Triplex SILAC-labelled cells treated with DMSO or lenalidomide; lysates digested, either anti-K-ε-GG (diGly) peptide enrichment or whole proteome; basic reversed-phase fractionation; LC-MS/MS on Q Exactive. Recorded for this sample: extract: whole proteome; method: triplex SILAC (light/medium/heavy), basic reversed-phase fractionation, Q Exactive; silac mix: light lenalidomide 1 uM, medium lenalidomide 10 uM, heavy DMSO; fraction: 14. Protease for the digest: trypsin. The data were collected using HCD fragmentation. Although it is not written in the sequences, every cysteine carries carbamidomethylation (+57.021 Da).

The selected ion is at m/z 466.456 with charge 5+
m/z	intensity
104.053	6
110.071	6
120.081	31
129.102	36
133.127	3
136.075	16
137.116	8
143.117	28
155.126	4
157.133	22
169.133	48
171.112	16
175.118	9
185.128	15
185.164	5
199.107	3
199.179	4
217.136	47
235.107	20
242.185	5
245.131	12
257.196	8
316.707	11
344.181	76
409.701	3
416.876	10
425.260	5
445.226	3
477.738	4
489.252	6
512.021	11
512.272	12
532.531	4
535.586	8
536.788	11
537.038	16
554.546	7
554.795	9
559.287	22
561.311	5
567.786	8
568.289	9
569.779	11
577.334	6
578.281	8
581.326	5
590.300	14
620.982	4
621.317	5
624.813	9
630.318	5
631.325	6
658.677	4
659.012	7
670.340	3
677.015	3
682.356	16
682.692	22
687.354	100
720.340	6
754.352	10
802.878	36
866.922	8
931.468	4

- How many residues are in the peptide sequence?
  Peptide length = 20 residues.

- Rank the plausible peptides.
  LAVAIKKPSGDDRYNQFHIR
ID confidence: 0.99

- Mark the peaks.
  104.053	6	?
110.071	6	imm H
120.081	31	imm F
129.102	36	?
133.127	3	?
136.075	16	imm Y
137.116	8	?
143.117	28	?
155.126	4	?
157.133	22	a2
169.133	48	?
171.112	16	?
175.118	9	y1
185.128	15	b2
185.164	5	?
199.107	3	?
199.179	4	?
217.136	47	?
235.107	20	?
242.185	5	?
245.131	12	?
257.196	8	?
316.707	11	?
344.181	76	?
409.701	3	?
416.876	10	y9+++
425.260	5	y3
445.226	3	?
477.738	4	?
489.252	6	y7++
512.021	11	?
512.272	12	?
532.531	4	?
535.586	8	y13+++
536.788	11	?
537.038	16	?
554.546	7	?
554.795	9	?
559.287	22	?
561.311	5	?
567.786	8	?
568.289	9	?
569.779	11	?
577.334	6	?
578.281	8	y14+++
581.326	5	?
590.300	14	?
620.982	4	y15+++
621.317	5	y15+++ M+1
624.813	9	y9++
630.318	5	?
631.325	6	?
658.677	4	y16+++
659.012	7	y16+++ M+1
670.340	3	?
677.015	3	?
682.356	16	y17+++
682.692	22	y17+++ M+1
687.354	100	?
720.340	6	?
754.352	10	y12++
802.878	36	y13++
866.922	8	y14++
931.468	4	?

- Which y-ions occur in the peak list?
  y1, y3, y7, y9, y12, y13, y14, y15, y16 and y17.

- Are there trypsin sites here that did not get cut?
  2 found, after K6 and R13.

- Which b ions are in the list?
  b2.